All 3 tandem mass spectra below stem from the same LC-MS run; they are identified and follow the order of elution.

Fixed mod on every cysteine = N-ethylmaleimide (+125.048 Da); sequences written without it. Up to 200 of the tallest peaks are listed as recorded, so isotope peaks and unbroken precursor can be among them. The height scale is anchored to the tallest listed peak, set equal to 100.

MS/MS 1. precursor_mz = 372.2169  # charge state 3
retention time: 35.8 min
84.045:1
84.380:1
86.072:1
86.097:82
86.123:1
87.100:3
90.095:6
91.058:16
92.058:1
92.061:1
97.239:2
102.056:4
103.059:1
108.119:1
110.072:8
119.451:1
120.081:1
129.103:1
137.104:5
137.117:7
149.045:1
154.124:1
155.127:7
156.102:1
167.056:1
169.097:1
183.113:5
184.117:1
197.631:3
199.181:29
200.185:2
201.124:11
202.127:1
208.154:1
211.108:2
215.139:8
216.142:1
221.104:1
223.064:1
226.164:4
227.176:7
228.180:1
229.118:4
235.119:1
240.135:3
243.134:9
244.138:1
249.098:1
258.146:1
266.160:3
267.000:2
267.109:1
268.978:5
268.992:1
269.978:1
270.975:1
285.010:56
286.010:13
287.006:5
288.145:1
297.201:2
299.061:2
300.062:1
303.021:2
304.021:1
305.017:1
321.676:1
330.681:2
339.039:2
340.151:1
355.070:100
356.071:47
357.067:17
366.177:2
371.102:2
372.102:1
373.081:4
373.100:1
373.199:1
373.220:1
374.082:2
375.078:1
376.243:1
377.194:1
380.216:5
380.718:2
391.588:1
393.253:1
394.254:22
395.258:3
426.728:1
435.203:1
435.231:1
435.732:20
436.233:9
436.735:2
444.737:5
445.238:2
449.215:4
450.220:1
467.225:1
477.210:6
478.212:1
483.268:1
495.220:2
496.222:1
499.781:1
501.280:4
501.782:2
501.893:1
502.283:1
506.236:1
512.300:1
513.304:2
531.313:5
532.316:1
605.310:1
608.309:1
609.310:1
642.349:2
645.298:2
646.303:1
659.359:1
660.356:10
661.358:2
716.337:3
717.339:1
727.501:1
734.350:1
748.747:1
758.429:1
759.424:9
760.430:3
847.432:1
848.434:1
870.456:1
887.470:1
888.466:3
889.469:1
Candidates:
#1 LLEVEHPAAK[+8.0142] (0.99)
Elemental formula: C44[13C]6H83N11[15N]2O15
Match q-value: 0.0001
Protein match: T-complex protein 1 subunit alpha (CCT1, P12613)
Observed mass: 1113.629 Da
Explained peaks: 84.045 imm(E-H2O), 86.097 imm(L/I), 87.100 imm(L/I) isotope, 102.056 imm(E), 103.059 imm(E) isotope, 110.072 imm(H), 137.117 y1-H2O, 155.127 y1, 169.097 internal PA, 197.631 y4^2+, 199.181 a2, 200.185 a2 isotope, 201.124 internal EV-CO, 202.127 internal EV-CO isotope, 208.154 y2-H2O, 211.108 internal EV-H2O, 215.139 internal LE-CO, 216.142 internal LE-CO isotope, 226.164 y2, 227.176 b2, 228.180 b2 isotope, 229.118 internal EV, 235.119 internal HP, 240.135 internal PAA, 243.134 internal LE, 244.138 internal LE isotope, 249.098 internal EH-H2O, 266.160 y5^2+, 267.109 internal EH, 297.201 y3, 321.676 y6-H2O^2+, 330.681 y6^2+, 366.177 internal VEH, 376.243 y4-H2O, 377.194 internal HPAA, 380.216 y7^2+, 380.718 y7^2+ isotope, 394.254 y4, 395.258 y4 isotope, 435.732 y8-H2O^2+, 436.233 y8-H2O^2+ isotope, 436.735 y8-H2O^2+ 2nd isotope, 444.737 y8^2+, 445.238 y8^2+ isotope, 495.220 internal EVEH, 496.222 internal EVEH isotope, 501.280 y9^2+, 501.782 y9^2+ isotope, 502.283 y9^2+ 2nd isotope, 531.313 y5, 532.316 y5 isotope, 642.349 y6-H2O, 660.356 y6, 661.358 y6 isotope, 759.424 y7, 760.430 y7 isotope, 870.456 y8-H2O, 888.466 y8, 889.469 y8 isotope

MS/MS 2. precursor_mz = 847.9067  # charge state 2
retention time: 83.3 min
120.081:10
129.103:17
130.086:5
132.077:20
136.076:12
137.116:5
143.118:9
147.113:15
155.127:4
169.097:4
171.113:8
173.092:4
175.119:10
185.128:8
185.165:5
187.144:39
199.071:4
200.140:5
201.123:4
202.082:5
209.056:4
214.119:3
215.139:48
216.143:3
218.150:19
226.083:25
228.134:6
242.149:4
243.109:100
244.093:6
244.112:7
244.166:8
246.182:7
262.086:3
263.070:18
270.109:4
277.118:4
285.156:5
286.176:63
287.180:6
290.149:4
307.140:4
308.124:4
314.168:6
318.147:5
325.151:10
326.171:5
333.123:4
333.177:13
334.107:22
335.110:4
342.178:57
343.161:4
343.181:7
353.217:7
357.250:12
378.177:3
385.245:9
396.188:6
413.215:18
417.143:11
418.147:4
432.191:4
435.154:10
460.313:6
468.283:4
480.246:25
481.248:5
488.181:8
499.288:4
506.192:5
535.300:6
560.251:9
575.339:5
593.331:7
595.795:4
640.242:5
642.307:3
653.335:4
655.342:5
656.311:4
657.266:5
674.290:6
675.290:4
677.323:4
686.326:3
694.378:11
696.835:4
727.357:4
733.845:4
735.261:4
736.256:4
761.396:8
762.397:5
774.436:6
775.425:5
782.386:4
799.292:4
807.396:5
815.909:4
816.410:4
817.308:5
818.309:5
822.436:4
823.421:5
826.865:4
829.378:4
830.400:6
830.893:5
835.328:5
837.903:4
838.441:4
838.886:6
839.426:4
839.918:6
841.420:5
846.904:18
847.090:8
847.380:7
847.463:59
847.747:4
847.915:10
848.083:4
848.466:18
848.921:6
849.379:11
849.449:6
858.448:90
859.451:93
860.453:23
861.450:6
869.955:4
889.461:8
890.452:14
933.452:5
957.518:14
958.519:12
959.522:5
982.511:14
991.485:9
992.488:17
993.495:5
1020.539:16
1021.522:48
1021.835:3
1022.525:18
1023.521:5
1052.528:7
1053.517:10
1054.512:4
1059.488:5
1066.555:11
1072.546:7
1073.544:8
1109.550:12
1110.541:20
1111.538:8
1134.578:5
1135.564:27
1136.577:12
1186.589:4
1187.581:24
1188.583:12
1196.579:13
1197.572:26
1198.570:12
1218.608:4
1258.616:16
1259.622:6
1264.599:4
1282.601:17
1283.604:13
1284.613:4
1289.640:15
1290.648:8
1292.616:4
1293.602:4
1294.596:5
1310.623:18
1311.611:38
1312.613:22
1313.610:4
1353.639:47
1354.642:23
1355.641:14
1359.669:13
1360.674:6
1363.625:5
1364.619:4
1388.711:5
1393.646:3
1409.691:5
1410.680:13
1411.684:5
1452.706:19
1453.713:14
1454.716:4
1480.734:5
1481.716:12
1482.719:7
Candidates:
#1 NQVAM[+15.9949]NPTQ[+0.9840]TIFDAK (0.98)
Elemental formula: C72H115N19O26S
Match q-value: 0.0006
Protein match: Heat shock 70 kDa protein cognate 4 (Hsc70-4, P11147)
Observed mass: 1693.799 Da
Explained peaks: 120.081 imm(F), 129.103 y1-H2O, 130.086 y1-NH3, 147.113 y1, 200.140 y2-H2O, 201.123 y2-NH3, 218.150 y2, 226.083 b2-NH3, 243.109 b2, 244.112 b2 isotope, 318.147 internal VAM[+15.9949], 325.151 b3-NH3, 333.123 internal AM[+15.9949]N, 333.177 y3, 342.178 b3, 343.181 b3 isotope, 396.188 b4-NH3, 413.215 b4, 432.191 internal VAM[+15.9949]N, 480.246 y4, 481.248 y4 isotope, 560.251 b5, 593.331 y5, 657.266 b6-NH3, 674.290 b6, 675.290 b6 isotope, 677.323 y12^2+, 694.378 y6, 815.909 prec-CH4SO^2+, 816.410 prec-CH4SO^2+ isotope, 823.421 y7, 1021.522 y9, 1022.525 y9 isotope, 1023.521 y9 2nd isotope, 1135.564 y10, 1136.577 y10 isotope, 1218.608 y11-CH4SO, 1264.599 y11-H2O, 1282.601 y11, 1283.604 y11 isotope, 1284.613 y11 2nd isotope, 1289.640 y12-CH4SO, 1290.648 y12-CH4SO isotope, 1353.639 y12, 1354.642 y12 isotope, 1355.641 y12 2nd isotope, 1388.711 y13-CH4SO, 1452.706 y13, 1453.713 y13 isotope, 1454.716 y13 2nd isotope

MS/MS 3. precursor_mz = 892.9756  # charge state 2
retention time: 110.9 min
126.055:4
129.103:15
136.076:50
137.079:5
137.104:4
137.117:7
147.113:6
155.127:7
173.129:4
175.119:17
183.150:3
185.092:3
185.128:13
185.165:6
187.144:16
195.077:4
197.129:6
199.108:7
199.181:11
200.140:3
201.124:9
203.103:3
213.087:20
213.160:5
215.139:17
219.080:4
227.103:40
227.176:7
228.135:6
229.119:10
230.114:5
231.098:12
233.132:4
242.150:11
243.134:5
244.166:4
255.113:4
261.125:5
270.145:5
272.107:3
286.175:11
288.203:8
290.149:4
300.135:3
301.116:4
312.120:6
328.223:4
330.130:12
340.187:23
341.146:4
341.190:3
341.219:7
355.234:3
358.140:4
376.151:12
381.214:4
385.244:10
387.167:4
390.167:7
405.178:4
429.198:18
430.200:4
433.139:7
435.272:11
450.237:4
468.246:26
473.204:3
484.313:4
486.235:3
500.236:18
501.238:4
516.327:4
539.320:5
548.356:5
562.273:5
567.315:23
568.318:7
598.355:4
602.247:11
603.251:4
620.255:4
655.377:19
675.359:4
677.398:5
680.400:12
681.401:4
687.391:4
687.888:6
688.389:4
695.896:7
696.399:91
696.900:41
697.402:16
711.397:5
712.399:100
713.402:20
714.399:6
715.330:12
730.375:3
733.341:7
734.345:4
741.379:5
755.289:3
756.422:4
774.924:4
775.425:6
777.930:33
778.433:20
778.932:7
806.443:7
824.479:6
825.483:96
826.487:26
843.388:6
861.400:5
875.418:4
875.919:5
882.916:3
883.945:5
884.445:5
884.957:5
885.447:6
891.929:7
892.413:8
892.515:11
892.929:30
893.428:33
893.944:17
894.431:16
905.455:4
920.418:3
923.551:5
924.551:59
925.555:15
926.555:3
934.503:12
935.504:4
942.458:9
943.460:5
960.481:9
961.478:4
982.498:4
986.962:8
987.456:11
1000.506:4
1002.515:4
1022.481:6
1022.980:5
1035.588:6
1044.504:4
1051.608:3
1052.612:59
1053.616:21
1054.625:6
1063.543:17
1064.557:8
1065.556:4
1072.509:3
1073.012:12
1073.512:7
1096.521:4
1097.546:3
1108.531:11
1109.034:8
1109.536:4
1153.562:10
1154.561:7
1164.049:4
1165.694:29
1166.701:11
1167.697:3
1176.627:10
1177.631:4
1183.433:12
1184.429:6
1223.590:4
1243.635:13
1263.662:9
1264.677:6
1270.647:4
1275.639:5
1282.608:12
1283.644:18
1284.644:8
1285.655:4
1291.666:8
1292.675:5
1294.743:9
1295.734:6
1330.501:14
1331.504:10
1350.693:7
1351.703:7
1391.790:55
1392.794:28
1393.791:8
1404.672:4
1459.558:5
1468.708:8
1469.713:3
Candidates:
#1 ETYPELQVIGGNVVTR[+10.0083] (0.99)
Elemental formula: C72[13C]6H127N17[15N]4O26
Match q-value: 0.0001
Protein match: Inosine-5'-monophosphate dehydrogenase (ras, Q07152)
Observed mass: 1783.937 Da
Explained peaks: 136.076 imm(Y), 137.079 imm(Y) isotope, 173.129 internal VT-CO, 185.128 y1, 185.165 internal VI-CO, 199.108 internal PE-CO, 200.140 internal QV-CO, 201.124 internal VT, 203.103 a2, 213.087 b2-H2O, 213.160 internal VI, 215.139 internal EL-CO, 227.103 internal PE, 228.135 internal QV, 231.098 b2, 242.150 internal LQ, 243.134 internal EL, 261.125 internal YP, 286.175 y2, 340.187 internal PEL, 341.190 internal PEL isotope, 341.219 internal LQV, 376.151 b3-H2O, 385.244 y3, 390.167 internal YPE, 468.246 internal PELQ, 473.204 b4-H2O, 484.313 y4, 567.315 internal PELQV, 568.318 internal PELQV isotope, 598.355 y5, 602.247 b5-H2O, 603.251 b5-H2O isotope, 620.255 b5, 655.377 y6, 680.400 internal PELQVI, 681.401 internal PELQVI isotope, 687.391 y13-H2O^2+, 687.888 y13-NH3^2+, 688.389 y13-NH3^2+ isotope, 696.399 y13^2+, 696.900 y13^2+ isotope, 697.402 y13^2+ 2nd isotope, 712.399 y7, 713.402 y7 isotope, 714.399 y7 2nd isotope, 715.330 b6-H2O, 733.341 b6, 734.345 b6 isotope, 777.930 y14^2+, 778.433 y14^2+ isotope, 778.932 y14^2+ 2nd isotope, 825.483 y8, 826.487 y8 isotope, 843.388 b7-H2O, 861.400 b7, 924.551 y9, 925.555 y9 isotope, 926.555 y9 2nd isotope, 942.458 b8-H2O, 943.460 b8-H2O isotope, 1035.588 y10-NH3, 1052.612 y10, 1053.616 y10 isotope, 1054.625 y10 2nd isotope, 1165.694 y11, 1166.701 y11 isotope, 1167.697 y11 2nd isotope, 1294.743 y12, 1391.790 y13, 1392.794 y13 isotope, 1393.791 y13 2nd isotope

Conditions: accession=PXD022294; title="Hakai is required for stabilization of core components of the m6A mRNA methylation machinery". Sample from Drosophila melanogaster. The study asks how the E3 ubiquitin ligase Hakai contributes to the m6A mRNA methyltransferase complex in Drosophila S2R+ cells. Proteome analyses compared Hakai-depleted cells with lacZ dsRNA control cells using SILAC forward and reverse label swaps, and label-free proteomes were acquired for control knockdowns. Sample conditions: strain: S2R+; material: cells; silac mix: Hakai knockdown (heavy) vs lacZ control knockdown (light), forward. Enzyme: trypsin. Run on Q Exactive Plus, fragmented with HCD.